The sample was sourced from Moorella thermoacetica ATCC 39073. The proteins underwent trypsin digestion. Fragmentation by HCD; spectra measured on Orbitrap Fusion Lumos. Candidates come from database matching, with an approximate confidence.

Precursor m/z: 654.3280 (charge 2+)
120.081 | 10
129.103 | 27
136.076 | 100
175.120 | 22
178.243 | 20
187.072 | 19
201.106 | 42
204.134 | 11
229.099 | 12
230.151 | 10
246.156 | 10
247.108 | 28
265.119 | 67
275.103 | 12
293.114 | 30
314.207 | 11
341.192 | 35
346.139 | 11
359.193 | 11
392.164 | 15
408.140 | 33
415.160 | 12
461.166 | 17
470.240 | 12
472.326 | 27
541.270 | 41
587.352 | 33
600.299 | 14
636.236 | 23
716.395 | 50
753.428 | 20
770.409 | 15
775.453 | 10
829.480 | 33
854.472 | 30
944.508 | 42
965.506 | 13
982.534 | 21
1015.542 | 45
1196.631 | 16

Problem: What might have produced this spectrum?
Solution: EYADLEDLLAR - 99%

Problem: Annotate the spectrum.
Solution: 175.120 = y1, 246.156 = y2, 472.326 = y4, 587.352 = y5, 716.395 = y6, 829.480 = y7, 944.508 = y8, 1015.542 = y9, 293.114 = b2, 275.103 = b2-H2O, 346.139 = b3-H2O, 461.166 = b4-H2O, 265.119 = a2, 187.072 = internal-AD, 136.076 = immonium Y